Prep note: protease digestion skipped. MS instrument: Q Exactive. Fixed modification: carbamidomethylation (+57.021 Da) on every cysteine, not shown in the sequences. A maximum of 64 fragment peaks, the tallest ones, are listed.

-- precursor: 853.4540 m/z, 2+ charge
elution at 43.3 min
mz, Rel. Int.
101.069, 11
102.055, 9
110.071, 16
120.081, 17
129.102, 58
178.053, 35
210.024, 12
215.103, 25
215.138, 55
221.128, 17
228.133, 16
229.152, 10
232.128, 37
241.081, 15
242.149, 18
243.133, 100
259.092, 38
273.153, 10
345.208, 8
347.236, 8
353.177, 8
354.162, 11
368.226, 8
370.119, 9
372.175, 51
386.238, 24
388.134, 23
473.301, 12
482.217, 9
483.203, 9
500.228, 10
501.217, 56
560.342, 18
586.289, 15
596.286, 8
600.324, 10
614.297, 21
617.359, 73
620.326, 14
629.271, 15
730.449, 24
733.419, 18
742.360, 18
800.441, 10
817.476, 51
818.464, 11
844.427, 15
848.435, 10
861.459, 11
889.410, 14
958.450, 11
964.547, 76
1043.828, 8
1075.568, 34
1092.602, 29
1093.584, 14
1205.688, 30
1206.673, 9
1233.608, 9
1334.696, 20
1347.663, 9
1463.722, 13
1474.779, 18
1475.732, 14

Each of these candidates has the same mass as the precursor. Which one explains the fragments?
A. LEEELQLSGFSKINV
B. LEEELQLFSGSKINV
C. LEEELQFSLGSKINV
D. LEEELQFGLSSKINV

C.

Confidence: 0.99
What each peak is: 232.128 [y2], 345.208 [y3], 473.301 [y4], 560.342 [y5], 617.359 [y6], 730.449 [y7], 817.476 [y8], 964.547 [y9], 1092.602 [y10], 1205.688 [y11], 243.133 [b2], 372.175 [b3], 501.217 [b4], 614.297 [b5], 742.360 [b6], 1233.608 [b11], 1474.779 [b13], 215.103 [y2-NH3], 800.441 [y8-NH3], 1075.568 [y10-NH3], 354.162 [b3-H2O], 483.203 [b4-H2O], 596.286 [b5-H2O], 958.450 [b8-H2O], 215.138 [a2], 228.133 [int(IN)], 241.081 [int(EE-H2O)], 242.149 [int(LQ)], 259.092 [int(EE)], 273.153 [int(GSK)], 386.238 [int(LGSK)], 388.134 [int(EEE)], 101.069 [imm. Q], 102.055 [imm. E], 120.081 [imm. F]